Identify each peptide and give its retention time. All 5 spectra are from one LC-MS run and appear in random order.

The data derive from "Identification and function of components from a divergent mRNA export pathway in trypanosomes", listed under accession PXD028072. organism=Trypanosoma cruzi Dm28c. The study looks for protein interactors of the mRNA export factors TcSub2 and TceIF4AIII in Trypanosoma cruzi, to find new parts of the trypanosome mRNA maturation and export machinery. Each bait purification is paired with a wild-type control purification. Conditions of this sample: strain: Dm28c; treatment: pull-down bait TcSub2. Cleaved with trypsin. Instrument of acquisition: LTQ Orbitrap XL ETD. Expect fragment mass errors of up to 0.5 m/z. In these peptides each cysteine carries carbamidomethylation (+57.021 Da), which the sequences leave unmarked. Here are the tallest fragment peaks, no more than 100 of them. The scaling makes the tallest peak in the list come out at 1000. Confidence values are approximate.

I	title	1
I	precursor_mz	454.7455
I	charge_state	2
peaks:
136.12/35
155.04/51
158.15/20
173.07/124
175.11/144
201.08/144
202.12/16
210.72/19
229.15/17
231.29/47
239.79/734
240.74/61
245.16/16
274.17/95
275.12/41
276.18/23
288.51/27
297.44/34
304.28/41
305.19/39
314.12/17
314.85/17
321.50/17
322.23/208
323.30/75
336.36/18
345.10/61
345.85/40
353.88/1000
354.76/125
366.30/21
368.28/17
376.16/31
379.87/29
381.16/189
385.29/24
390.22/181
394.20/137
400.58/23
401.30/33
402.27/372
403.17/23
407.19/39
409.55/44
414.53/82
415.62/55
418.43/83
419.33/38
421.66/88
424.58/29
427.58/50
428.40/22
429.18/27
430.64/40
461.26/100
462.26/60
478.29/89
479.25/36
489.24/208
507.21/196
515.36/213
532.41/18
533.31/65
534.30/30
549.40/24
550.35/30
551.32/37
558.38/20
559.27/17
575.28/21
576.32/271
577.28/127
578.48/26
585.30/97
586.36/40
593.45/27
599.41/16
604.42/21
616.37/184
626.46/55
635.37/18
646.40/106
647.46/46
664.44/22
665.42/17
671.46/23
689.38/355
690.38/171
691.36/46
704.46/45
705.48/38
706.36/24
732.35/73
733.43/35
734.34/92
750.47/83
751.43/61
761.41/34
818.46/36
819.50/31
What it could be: {"[Acetyl]-SYTIQVR": "99%"}
Fragment annotation: imm. Y at 136.12, y1 at 175.11, y2 at 274.17, b3-H2O at 376.16, y6^2+ at 390.22, b3 at 394.20, y3 at 402.27, y3 isotope at 403.17, b4-H2O at 489.24, b4 at 507.21, y4 at 515.36, y5 at 616.37, b6 at 734.34, y6-H2O at 761.41
Recorded at 48.3 min

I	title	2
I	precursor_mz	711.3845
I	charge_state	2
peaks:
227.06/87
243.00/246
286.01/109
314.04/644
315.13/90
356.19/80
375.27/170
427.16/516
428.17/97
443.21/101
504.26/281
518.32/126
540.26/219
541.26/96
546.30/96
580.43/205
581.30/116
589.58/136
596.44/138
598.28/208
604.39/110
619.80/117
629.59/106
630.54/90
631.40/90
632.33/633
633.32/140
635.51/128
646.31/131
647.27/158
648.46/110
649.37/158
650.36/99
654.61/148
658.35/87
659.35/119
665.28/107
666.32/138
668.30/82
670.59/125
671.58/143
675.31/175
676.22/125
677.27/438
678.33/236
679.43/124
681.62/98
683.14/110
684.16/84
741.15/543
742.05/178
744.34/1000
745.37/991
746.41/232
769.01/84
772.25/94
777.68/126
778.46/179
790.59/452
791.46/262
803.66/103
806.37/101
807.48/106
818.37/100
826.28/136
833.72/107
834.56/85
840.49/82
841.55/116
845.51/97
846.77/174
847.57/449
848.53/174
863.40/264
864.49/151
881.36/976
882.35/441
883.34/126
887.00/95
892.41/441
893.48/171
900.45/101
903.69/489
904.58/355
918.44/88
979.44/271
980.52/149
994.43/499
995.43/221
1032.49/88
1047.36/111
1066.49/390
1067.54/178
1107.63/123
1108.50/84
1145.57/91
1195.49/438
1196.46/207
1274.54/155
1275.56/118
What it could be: {"ILESSFIQESLR": "99%"}
Fragment annotation: b2 at 227.06, b3 at 356.19, y3 at 375.27, b4 at 443.21, y4 at 504.26, y10^2+ at 598.28, y5 at 632.33, y5 isotope at 633.32, b6 at 677.27, b6 isotope at 678.33, y6 at 745.37, y6 isotope at 746.41, y7 at 892.41, y7 isotope at 893.48, b8-H2O at 900.45, b8 at 918.44, y8 at 979.44, y8 isotope at 980.52, y9 at 1066.49, y9 isotope at 1067.54, y10 at 1195.49, y10 isotope at 1196.46
Recorded at 55.5 min

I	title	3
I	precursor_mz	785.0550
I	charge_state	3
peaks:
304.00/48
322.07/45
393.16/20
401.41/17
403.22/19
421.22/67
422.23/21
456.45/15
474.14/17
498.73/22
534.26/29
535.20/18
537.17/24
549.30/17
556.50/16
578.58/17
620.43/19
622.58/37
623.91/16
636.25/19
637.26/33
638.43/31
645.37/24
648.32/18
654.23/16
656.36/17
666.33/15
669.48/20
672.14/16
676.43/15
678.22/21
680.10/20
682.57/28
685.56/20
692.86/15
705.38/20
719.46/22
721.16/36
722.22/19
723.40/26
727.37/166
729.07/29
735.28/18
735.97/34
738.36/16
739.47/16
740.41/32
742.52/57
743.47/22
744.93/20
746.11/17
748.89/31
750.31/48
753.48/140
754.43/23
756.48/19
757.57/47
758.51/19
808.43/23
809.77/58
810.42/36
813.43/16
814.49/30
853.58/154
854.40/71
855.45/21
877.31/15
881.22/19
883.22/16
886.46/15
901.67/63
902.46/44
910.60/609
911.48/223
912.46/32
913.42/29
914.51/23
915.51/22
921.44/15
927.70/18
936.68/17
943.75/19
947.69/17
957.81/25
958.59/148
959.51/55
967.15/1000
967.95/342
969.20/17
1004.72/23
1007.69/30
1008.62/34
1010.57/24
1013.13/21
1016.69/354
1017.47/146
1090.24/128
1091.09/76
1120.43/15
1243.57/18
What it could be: {"SSFVINSLFDSFVQSYTFHK": "99%"}
Fragment annotation: b3 at 322.07, b4 at 421.22, b4 isotope at 422.23, b5 at 534.26, y18^3+ at 727.37, y12^2+ at 753.48, y14^2+ at 853.58, y7 or y15^2+ at 910.60, y16^2+ at 967.15, y17^2+ at 1016.69, y18^2+ at 1090.24
Recorded at 75.8 min

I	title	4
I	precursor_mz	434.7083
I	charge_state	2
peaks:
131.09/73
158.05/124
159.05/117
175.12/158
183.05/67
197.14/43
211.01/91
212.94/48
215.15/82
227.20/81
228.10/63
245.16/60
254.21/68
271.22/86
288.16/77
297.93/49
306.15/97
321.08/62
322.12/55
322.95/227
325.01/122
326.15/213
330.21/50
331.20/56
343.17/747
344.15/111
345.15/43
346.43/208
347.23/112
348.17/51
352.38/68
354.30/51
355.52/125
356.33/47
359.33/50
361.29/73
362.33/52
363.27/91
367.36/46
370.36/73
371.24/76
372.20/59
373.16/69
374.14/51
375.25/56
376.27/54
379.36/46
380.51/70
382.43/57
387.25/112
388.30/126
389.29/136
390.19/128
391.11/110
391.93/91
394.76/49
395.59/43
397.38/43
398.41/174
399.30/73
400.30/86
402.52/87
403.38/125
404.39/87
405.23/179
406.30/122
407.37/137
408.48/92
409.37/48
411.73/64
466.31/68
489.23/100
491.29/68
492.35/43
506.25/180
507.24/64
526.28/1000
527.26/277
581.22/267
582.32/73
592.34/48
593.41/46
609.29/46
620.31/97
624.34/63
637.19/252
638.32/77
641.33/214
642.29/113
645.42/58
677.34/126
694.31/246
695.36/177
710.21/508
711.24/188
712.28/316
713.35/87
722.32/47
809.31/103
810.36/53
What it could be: {"RADYMGR": "98%"}
Fragment annotation: y1-NH3 at 158.05, y1 at 175.12, y2-NH3 at 215.15, b3-NH3 at 326.15, b3 at 343.17, y3 at 363.27, b4-NH3 at 489.23, b4 at 506.25, b4 isotope at 507.24, y4 at 526.28, y4 isotope at 527.26, a5 at 609.29, b5 at 637.19, b5 isotope at 638.32, y5 at 641.33, y5 isotope at 642.29, b6 at 694.31, y6 at 712.28, y6 isotope at 713.35
Recorded at 22.7 min

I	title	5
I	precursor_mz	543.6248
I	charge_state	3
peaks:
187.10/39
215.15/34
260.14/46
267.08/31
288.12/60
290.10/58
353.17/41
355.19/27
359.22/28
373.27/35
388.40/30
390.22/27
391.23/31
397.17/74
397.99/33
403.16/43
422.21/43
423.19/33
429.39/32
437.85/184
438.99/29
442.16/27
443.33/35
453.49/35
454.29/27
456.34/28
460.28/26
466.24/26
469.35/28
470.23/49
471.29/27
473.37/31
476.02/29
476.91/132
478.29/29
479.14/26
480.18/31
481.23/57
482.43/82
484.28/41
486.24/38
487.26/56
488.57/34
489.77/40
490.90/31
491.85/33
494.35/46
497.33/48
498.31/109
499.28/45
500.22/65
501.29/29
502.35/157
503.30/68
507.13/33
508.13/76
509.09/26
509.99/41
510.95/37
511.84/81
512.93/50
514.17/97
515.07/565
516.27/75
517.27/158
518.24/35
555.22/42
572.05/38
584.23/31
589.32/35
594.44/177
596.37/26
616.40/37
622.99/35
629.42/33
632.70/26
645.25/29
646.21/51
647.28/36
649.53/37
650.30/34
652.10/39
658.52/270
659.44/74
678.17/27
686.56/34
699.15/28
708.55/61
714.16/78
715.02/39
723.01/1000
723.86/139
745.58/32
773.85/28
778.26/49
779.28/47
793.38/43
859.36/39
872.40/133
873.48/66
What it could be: {"ALEQLAEERETLAR": "99%"}
Fragment annotation: y3 at 359.22, y7^2+ at 437.85, y4 at 460.28, y12^3+ at 482.43, y8^2+ at 502.35, b9-H2O^2+ at 511.84, y13-H2O^3+ at 514.17, b5 at 555.22, y5 at 589.32, y10^2+ at 594.44, y11^2+ at 658.52, y12^2+ at 723.01
Recorded at 42.1 min